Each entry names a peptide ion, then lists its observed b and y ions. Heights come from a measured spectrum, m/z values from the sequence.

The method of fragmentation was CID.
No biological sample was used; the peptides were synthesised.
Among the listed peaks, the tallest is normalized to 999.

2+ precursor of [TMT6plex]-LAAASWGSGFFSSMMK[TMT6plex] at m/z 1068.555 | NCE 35
* (343.254 220) "b(1)"
* (376.276 190) "y(1)"
* (414.291 410) "b(2)"
* (485.328 549) "b(3)"
* (507.316 180) "y(2)"
* (556.366 579) "b(4)"
* (625.809 230) "y(9)²⁺"
* (638.357 150) "y(3)"
* (643.398 509) "b(5)"
* (725.389 220) "y(4)"
* (812.421 460) "y(5)"
* (829.477 190) "b(6)"
* (886.498 280) "b(7)"
* (959.489 380) "y(6)"
* (973.530 250) "b(8)"
* (1030.552 150) "b(9)"
* (1106.558 170) "y(7)"
* (1163.579 400) "y(8)"
* (1177.620 290) "b(10)"
* (1250.611 320) "y(9)"
* (1307.633 999) "y(10)"
* (1324.689 190) "b(11)"
* (1411.721 100) "b(12)"
* (1493.712 480) "y(11)"
* (1498.753 40) "b(13)"
* (1580.744 490) "y(12)"
* (1629.793 60) "b(14)"
* (1651.781 300) "y(13)"
* (1722.818 200) "y(14)"
* (1760.834 140) "b(15)"
* (1793.855 210) "y(15)"

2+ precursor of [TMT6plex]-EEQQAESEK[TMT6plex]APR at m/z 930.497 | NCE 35
* (343.209 53) "y(3)"
* (359.213 210) "b(1)"
* (458.774 21) "y(6)²⁺"
* (488.255 452) "b(2)"
* (558.814 21) "y(8)²⁺"
* (616.314 210) "b(3)"
* (686.873 158) "y(10)²⁺"
* (700.467 999) "y(4)"
* (744.373 484) "b(4)"
* (751.394 568) "y(11)²⁺"
* (759.396 273) "b(9)²⁺"
* (794.915 494) "b(10)²⁺"
* (815.410 431) "b(5)"
* (829.509 147) "y(5)"
* (843.441 358) "b(11)²⁺"
* (944.452 536) "b(6)"
* (1031.484 147) "b(7)"
* (1045.584 284) "y(7)"
* (1116.621 452) "y(8)"
* (1160.527 389) "b(8)"
* (1244.680 210) "y(9)"
* (1372.738 273) "y(10)"
* (1501.781 210) "y(11)"
* (1517.785 116) "b(9)"
* (1588.822 158) "b(10)"
* (1685.875 126) "b(11)"

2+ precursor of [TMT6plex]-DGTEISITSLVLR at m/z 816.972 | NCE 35
* (288.203 91) "y(2)"
* (345.197 424) "b(1)"
* (387.271 91) "y(3)"
* (401.263 91) "y(7)²⁺"
* (402.219 91) "b(2)"
* (500.355 121) "y(4)"
* (501.321 30) "y(9)²⁺"
* (503.266 212) "b(3)"
* (565.843 30) "y(10)²⁺"
* (587.388 272) "y(5)"
* (616.366 61) "y(11)²⁺"
* (632.309 999) "b(4)"
* (644.877 61) "y(12)²⁺"
* (688.435 454) "y(6)"
* (745.393 848) "b(5)"
* (801.519 605) "y(7)"
* (832.425 394) "b(6)"
* (888.551 848) "y(8)"
* (945.509 272) "b(7)"
* (1001.635 818) "y(9)"
* (1046.557 212) "b(8)"
* (1130.678 242) "y(10)"
* (1133.589 121) "b(9)"
* (1231.726 91) "y(11)"
* (1246.673 182) "b(10)"
* (1288.747 726) "y(12)"
* (1345.741 303) "b(11)"
* (1458.825 272) "b(12)"

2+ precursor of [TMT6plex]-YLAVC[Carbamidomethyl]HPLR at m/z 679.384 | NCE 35
* (261.661 30) "y(4)²⁺"
* (288.203 80) "y(2)"
* (341.676 20) "y(5)²⁺"
* (385.256 250) "y(3)"
* (391.211 30) "y(6)²⁺"
* (393.234 480) "b(1)"
* (483.271 110) "y(8)²⁺"
* (487.260 579) "b(6)²⁺"
* (506.318 589) "b(2)"
* (522.315 310) "y(4)"
* (535.786 90) "b(7)²⁺"
* (577.355 999) "b(3)"
* (592.328 440) "b(8)²⁺"
* (781.414 460) "y(6)"
* (836.454 559) "b(5)"
* (852.451 809) "y(7)"
* (965.535 959) "y(8)"
* (973.513 599) "b(6)"
* (1070.565 110) "b(7)"
* (1183.650 529) "b(8)"

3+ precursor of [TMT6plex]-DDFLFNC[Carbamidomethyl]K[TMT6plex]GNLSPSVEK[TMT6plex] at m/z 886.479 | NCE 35
* (345.197 130) "b(1)"
* (346.213 20) "y(4)²⁺"
* (376.276 210) "y(1)"
* (394.739 20) "y(5)²⁺"
* (460.224 470) "b(2)"
* (505.318 140) "y(2)"
* (580.330 10) "y(9)²⁺"
* (604.387 100) "y(3)"
* (607.292 140) "b(3)"
* (691.419 100) "y(4)"
* (720.377 210) "b(4)"
* (749.892 220) "b(8)²⁺"
* (758.959 60) "y(10)²⁺"
* (778.403 80) "b(9)²⁺"
* (788.472 999) "y(5)"
* (835.424 849) "b(10)²⁺"
* (838.974 190) "y(11)²⁺"
* (867.445 190) "b(5)"
* (875.504 370) "y(6)"
* (891.966 160) "b(11)²⁺"
* (895.995 80) "y(12)²⁺"
* (935.482 839) "b(12)²⁺"
* (969.530 280) "y(13)²⁺"
* (981.488 80) "b(6)"
* (988.588 150) "y(7)"
* (1026.072 150) "y(14)²⁺"
* (1027.525 90) "b(14)²⁺"
* (1077.059 100) "b(15)²⁺"
* (1099.606 839) "y(15)²⁺"
* (1102.631 40) "y(8)"
* (1141.519 340) "b(7)"
* (1157.119 300) "y(16)²⁺"
* (1159.652 170) "y(9)"
* (1669.841 10) "b(10)"
* (1676.941 10) "y(11)"
* (1782.925 30) "b(11)"
* (1869.957 20) "b(12)"

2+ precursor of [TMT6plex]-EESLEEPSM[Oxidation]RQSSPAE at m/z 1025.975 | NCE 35
* (316.150 20) "y(3)"
* (359.213 60) "b(1)"
* (488.255 180) "b(2)"
* (575.287 170) "b(3)"
* (618.273 20) "y(6)"
* (688.371 140) "b(4)"
* (717.343 70) "b(10)²⁺"
* (774.374 50) "y(7)"
* (781.372 20) "b(11)²⁺"
* (817.414 500) "b(5)"
* (824.888 140) "b(12)²⁺"
* (846.873 40) "y(15)²⁺"
* (868.404 300) "b(13)²⁺"
* (916.930 20) "b(14)²⁺"
* (921.409 50) "y(8)"
* (946.457 999) "b(6)"
* (952.449 230) "b(15)²⁺"
* (1008.441 490) "y(9)"
* (1105.494 509) "y(10)"
* (1130.542 60) "b(8)"
* (1234.537 200) "y(11)"
* (1277.577 30) "b(9)"
* (1363.579 50) "y(12)"
* (1433.678 20) "b(10)"
* (1476.663 20) "y(13)"
* (1561.737 30) "b(11)"
* (1563.696 110) "y(14)"
* (1648.769 20) "b(12)"
* (1692.738 60) "y(15)"
* (1832.853 40) "b(14)"

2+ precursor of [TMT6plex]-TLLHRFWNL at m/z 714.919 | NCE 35
* (331.218 90) "b(1)"
* (347.726 10) "b(4)²⁺"
* (425.777 130) "b(5)²⁺"
* (444.302 150) "b(2)"
* (499.311 50) "b(6)²⁺"
* (557.386 220) "b(3)"
* (579.293 60) "y(4)"
* (592.351 230) "b(7)²⁺"
* (649.372 999) "b(8)²⁺"
* (694.445 110) "b(4)"
* (735.394 80) "y(5)"
* (850.546 30) "b(5)"
* (872.453 200) "y(6)"
* (985.537 140) "y(7)"
* (997.614 20) "b(6)"
* (1098.621 120) "y(8)"
* (1183.694 10) "b(7)"

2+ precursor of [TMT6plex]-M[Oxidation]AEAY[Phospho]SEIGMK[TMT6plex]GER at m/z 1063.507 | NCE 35
* (304.162 10) "y(2)"
* (361.183 90) "y(3)"
* (377.206 110) "b(1)"
* (448.243 50) "b(2)"
* (574.818 20) "y(8)²⁺"
* (577.285 310) "b(3)"
* (618.334 10) "y(9)²⁺"
* (648.322 90) "b(4)"
* (718.441 340) "y(4)"
* (739.849 30) "y(10)²⁺"
* (775.368 50) "y(11)²⁺"
* (839.889 30) "y(12)²⁺"
* (849.481 120) "y(5)"
* (875.408 649) "y(13)²⁺"
* (883.419 10) "b(11)²⁺"
* (891.352 300) "b(5)"
* (906.503 999) "y(6)"
* (976.451 340) "b(13)²⁺"
* (978.384 170) "b(6)"
* (1019.587 979) "y(7)"
* (1107.427 290) "b(7)"
* (1148.630 200) "y(8)"
* (1220.511 310) "b(8)"
* (1235.661 250) "y(9)"
* (1277.532 70) "b(9)"
* (1408.573 70) "b(10)"
* (1478.691 160) "y(10)"
* (1549.728 380) "y(11)"
* (1678.771 70) "y(12)"
* (1749.808 210) "y(13)"
* (1765.831 110) "b(11)"
* (1951.895 210) "b(13)"

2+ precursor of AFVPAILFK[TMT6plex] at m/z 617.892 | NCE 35
* (219.113 30) "b(2)"
* (318.181 60) "b(3)"
* (375.260 10) "y(4)²⁺"
* (376.276 230) "y(1)"
* (459.305 999) "y(6)²⁺"
* (486.271 40) "b(5)"
* (508.839 90) "y(7)²⁺"
* (523.344 230) "y(2)"
* (582.373 20) "y(8)²⁺"
* (599.355 270) "b(6)"
* (636.428 210) "y(3)"
* (712.439 140) "b(7)"
* (749.512 50) "y(4)"
* (859.508 120) "b(8)"
* (917.602 230) "y(6)"